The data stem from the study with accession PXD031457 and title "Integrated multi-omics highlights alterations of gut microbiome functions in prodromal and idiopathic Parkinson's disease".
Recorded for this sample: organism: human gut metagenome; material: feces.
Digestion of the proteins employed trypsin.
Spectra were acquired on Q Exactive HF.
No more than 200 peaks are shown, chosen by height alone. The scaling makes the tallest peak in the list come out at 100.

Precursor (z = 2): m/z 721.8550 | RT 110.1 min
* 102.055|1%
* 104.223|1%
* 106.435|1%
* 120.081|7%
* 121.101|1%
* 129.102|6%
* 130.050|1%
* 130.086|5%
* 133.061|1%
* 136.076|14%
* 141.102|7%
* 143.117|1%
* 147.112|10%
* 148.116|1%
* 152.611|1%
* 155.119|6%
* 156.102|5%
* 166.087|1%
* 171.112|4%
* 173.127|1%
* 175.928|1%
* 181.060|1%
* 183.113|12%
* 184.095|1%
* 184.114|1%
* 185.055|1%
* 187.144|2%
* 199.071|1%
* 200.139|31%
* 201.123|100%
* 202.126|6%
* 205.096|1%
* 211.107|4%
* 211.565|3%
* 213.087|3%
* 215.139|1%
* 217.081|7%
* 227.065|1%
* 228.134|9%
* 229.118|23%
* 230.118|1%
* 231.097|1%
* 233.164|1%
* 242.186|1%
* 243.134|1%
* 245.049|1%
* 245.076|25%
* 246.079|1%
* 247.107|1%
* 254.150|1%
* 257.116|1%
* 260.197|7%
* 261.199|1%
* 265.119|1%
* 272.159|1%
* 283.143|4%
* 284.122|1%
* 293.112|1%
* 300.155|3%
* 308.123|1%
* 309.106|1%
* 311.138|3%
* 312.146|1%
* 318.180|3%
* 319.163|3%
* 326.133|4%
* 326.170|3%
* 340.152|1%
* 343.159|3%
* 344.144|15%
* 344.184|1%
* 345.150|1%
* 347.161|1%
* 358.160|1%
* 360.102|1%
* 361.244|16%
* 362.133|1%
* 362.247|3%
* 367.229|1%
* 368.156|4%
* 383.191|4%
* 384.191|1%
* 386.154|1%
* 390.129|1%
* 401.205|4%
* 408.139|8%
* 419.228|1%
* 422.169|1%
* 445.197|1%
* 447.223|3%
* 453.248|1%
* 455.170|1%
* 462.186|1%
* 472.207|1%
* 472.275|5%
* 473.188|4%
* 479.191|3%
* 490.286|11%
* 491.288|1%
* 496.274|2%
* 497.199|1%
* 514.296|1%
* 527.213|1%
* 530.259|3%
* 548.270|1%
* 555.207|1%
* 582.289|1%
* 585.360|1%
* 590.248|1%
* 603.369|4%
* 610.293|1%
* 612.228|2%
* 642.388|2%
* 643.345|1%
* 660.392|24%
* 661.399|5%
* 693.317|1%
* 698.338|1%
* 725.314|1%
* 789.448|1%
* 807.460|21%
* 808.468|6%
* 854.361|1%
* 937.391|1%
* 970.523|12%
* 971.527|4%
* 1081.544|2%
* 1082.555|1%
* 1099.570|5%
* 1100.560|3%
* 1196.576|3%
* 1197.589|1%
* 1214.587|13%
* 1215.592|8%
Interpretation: ELDDYFGLETLK, 0.99
Molecular formula: C66H99N13O23 | Intensity explained: 36% | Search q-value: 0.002 | Precursor neutral mass: 1441.695 Da | Residues whose order the peaks leave open: E1-L2
Peak assignments: a1+ = 102.06; F immonium = 120.08; y1-H2O+ = 129.10; y1-NH3+ = 130.09; Y immonium = 136.08; y1+ = 147.11; y1+ 13C = 148.12; a2+ = 215.14; y2-H2O+ = 242.19; b2+ = 243.13; y2+ = 260.20; y2+ 13C = 261.20; int. GLE = 300.16; int. FGL = 318.18; int. LET-H2O = 326.17; b3-H2O+ = 340.15; int. LDD = 344.14; int. LET = 344.18; int. LDD 13C = 345.15; b3+ = 358.16; y3+ = 361.24; y3+ 13C = 362.25; int. YFG = 368.16; int. GLET = 401.21; a4+ = 445.20; int. FGLE = 447.22; y4-H2O+ = 472.28; b4+ = 473.19; y4+ = 490.29; y4+ 13C = 491.29; y5-H2O+ = 585.36; y5+ = 603.37; y6+ = 660.39; y6+ 13C = 661.40; y7-H2O+ = 789.45; y7+ = 807.46; y7+ 13C = 808.47; y8+ = 970.52; y8+ 13C = 971.53